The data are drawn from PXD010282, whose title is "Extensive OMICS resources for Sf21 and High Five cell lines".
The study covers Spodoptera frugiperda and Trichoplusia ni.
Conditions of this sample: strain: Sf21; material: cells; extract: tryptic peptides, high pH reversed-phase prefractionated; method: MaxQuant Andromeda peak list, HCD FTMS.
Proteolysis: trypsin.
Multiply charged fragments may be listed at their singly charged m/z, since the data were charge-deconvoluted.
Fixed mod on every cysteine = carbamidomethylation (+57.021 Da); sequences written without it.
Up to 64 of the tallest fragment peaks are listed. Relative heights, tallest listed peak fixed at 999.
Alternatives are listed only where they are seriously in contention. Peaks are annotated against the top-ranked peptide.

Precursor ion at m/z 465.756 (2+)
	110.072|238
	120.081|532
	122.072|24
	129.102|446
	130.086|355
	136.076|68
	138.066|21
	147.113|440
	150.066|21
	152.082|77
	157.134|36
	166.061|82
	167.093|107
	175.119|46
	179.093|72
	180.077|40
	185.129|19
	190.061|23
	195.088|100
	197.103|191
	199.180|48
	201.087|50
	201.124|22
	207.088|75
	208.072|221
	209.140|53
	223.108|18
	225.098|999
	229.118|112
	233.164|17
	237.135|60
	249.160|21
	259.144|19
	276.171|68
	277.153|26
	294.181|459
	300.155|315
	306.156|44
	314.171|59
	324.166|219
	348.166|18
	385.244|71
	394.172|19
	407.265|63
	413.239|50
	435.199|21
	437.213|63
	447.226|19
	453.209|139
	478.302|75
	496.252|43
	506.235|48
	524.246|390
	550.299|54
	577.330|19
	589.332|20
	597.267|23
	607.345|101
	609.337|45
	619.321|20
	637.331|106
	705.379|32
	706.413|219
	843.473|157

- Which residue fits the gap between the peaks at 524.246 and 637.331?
  Gap of 113.085 observed, consistent with residue mass 113.084 for leucine or isoleucine (L/I).

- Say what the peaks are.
  147.113 [y1 +K], 294.181 [y2 +F], 407.265 [y3 +I], 478.302 [y4 +A], 607.345 [y5 +E], 706.413 [y6 +V], 843.473 [y7 +H], 225.098 [b2 +SH], 324.166 [b3 +V], 453.209 [b4 +E], 524.246 [b5 +A], 637.331 [b6 +I], 129.102 [y1-H2O], 130.086 [y1-NH3], 276.171 [y2-H2O], 277.153 [y2-NH3], 589.332 [y5-H2O], 207.088 [b2-H2O], 306.156 [b3-H2O], 435.199 [b4-H2O], 506.235 [b5-H2O], 619.321 [b6-H2O], 197.103 [a2], 496.252 [a5], 609.337 [a6], 157.134 [int. AI-CO], 185.129 [int. AI], 201.087 [int. EA], 201.124 [int. VE-CO], 209.140 [int. HV-CO], 229.118 [int. VE], 237.135 [int. HV], 300.155 [int. VEA], 314.171 [int. EAI], 413.239 [int. VEAI], 437.213 [int. HVEA], 110.072 [imm(H)], 120.081 [imm(F)]

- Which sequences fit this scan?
  1. SHVEAIFK - high, 99%

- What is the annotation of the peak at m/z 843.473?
  Peak m/z 843.473 -> y7: the last 7 residues (HVEAIFK), charge 1+.

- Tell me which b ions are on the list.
  b2, b3, b4, b5 and b6.